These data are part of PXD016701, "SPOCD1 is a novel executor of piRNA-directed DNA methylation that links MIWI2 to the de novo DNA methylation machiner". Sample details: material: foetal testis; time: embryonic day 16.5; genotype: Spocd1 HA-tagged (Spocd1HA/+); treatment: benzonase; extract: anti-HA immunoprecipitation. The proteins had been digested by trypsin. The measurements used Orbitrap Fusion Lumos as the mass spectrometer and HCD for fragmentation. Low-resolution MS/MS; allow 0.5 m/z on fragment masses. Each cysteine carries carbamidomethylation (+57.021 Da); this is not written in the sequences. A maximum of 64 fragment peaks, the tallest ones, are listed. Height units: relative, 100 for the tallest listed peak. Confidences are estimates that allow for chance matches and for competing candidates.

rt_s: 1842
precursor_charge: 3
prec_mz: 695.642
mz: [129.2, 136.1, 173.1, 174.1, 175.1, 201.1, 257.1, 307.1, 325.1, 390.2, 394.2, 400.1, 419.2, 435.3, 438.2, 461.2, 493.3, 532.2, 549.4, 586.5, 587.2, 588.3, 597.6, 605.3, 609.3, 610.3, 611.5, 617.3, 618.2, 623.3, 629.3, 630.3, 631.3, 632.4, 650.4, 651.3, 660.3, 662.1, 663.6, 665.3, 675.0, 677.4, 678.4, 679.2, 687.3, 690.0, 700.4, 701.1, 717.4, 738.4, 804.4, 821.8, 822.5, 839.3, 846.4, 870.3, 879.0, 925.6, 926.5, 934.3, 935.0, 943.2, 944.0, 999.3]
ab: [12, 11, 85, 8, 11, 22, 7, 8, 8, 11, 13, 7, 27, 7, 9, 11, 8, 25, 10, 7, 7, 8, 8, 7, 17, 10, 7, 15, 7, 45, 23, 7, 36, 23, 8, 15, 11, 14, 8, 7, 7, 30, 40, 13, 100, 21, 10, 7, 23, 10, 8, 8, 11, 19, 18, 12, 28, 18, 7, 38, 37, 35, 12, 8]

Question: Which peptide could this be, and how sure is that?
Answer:
1) TVQNNKHYTCTESQSCK | 0.99

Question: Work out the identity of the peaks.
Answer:
307.1  y2
394.2  y3
609.3  y5
738.4  y6
839.3  y7
999.3  y8
701.1  y11 2+
821.8  y13 2+
879.0  y14 2+
586.5  y14 3+
943.2  y15 2+
629.3  y15 3+
662.1  y16 3+
201.1  b2
822.5  b7
493.3  b8 2+
846.4  b14 2+
129.2  y1-H2O
804.4  b7-H2O
665.3  b11-H2O 2+
173.1  a2
136.1  imm Y

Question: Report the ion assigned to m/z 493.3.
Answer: The peak at m/z 493.3 is assigned to b8 2+, which represents the first 8 residues (TVQNNKHY), charge 2+.

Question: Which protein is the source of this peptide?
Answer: Steroidogenic factor 1 (Nr5a1, P33242), residues 40 to 56.

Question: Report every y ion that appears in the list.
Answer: y2, y3, y5, y6, y7, y8, y11, y13, y14, y15 and y16.

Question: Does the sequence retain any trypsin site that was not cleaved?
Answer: The sequence shows 1: after K6.